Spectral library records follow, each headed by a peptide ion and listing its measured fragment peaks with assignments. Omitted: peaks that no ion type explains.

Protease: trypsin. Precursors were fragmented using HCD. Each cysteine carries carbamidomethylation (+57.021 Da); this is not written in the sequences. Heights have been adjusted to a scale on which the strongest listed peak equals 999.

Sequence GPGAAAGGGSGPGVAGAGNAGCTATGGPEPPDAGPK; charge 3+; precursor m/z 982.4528
* 155.081/105 = b2
* 199.107/50 = int PE-28
* 212.103/67 = b3
* 226.155/51 = y2-18
* 227.102/117 = int PE
* 244.165/86 = y2
* 283.139/89 = b4
* 301.187/202 = y3
* 310.139/108 = int PPD
* 354.176/122 = b5
* 372.224/213 = y4
* 381.176/92 = int GPEP
* 425.213/128 = b6
* 438.197/46 = int PPDAG
* 454.229/143 = y9(2+)
* 553.262/54 = y12-17(2+)
* 561.778/67 = y12(2+)
* 584.303/121 = y6
* 663.344/71 = y7-18
* 665.300/55 = b10-18
* 681.355/999 = y7
* 683.309/54 = b10
* 722.319/57 = b11-18
* 740.326/84 = b11
* 868.384/53 = y19-18(2+)
* 877.396/49 = y19(2+)
* 894.403/86 = b13
* 903.902/134 = y20-18(2+)
* 907.450/366 = y9
* 941.421/63 = y21(2+)
* 964.473/293 = y10
* 976.450/198 = prec-18(3+)
* 976.939/52 = y22(2+)
* 993.472/225 = b14
* 1021.492/433 = y11
* 1046.495/48 = b15-18
* 1064.511/206 = b15
* 1103.512/50 = y25(2+)
* 1122.540/368 = y12
* 1192.565/127 = b17
* 1193.578/201 = y13
* 1294.630/91 = y14
* 1363.626/73 = b19
* 1434.667/59 = b20
* 1491.694/49 = b21
* 1511.679/61 = y16
* 1512.687/75 = y16 isotope
Estimated probability: 0.99

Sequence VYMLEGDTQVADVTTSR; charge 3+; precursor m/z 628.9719
* 158.092/72 = y1-17
* 175.119/212 = y1
* 212.101/58 = int TQ-18
* 223.621/64 = y4-18(2+)
* 230.113/85 = int TQ
* 235.144/487 = a2
* 243.134/103 = int LE
* 262.151/67 = y2
* 263.138/481 = b2
* 363.198/201 = y3
* 374.175/93 = int MLE
* 394.179/167 = b3
* 464.246/530 = y4
* 489.253/61 = b4-18
* 507.261/130 = b4
* 563.314/457 = y5
* 636.303/142 = b5
* 678.341/864 = y6
* 689.825/77 = y13(2+)
* 749.378/999 = y7
* 811.884/89 = y15(2+)
* 848.448/414 = y8
* 1019.450/94 = b9-18
* 1037.462/306 = b9
Estimated probability: 0.99